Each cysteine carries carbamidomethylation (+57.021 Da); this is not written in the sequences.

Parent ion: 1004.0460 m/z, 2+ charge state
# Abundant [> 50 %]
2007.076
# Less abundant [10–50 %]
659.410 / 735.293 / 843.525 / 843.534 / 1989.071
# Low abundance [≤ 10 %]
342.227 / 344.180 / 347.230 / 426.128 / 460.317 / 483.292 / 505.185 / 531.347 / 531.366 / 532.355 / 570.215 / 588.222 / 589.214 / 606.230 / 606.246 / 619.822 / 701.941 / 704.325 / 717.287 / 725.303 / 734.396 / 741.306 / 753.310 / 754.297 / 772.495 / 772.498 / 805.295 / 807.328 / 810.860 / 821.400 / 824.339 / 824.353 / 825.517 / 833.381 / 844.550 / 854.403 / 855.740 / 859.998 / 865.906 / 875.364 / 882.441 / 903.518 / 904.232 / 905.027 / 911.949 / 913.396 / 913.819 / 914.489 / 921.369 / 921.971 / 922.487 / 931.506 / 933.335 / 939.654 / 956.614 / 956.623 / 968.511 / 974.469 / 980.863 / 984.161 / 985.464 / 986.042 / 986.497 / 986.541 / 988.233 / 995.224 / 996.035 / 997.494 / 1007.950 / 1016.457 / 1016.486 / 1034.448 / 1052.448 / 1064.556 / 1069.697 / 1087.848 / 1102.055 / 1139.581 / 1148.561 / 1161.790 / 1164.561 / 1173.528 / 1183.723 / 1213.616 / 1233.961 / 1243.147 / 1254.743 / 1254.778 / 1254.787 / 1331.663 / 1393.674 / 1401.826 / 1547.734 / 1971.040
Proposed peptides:
  SDSNTTFANLIALQALTVK, probability 99%
Modified residues: none
Intensity explained: 54%
Backbone bonds with an ion: 12 of 18
Peak labels:
m/z 2007.076: prec
m/z 843.534: y8
m/z 735.293: b7-18
m/z 659.410: y6
m/z 1254.778: y12
m/z 824.339: b8
m/z 956.614: y9
m/z 1183.723: y11
m/z 772.495: y7
m/z 588.222: b6-18
m/z 505.185: b5
m/z 753.310: b7
m/z 807.328: b8-17
m/z 1401.826: y13
m/z 347.230: y3
m/z 1069.697: y10
m/z 1164.561: b11
m/z 921.369: b9-17
m/z 460.317: y4
m/z 1034.448: b10-17
m/z 531.347: y5
m/z 1331.663: b13-17
m/z 825.517: y8-18
m/z 589.214: b6-17
m/z 606.230: b6

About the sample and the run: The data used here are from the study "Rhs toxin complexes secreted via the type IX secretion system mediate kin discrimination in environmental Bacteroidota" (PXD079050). Derived from Chryseobacterium nematophagum. Conditions of this sample: material: culture supernatant (secreted proteins); genotype: wild type; time: overnight culture; extract: TCA precipitation. The digesting enzyme was trypsin. MS/MS acquired on timsTOF HT.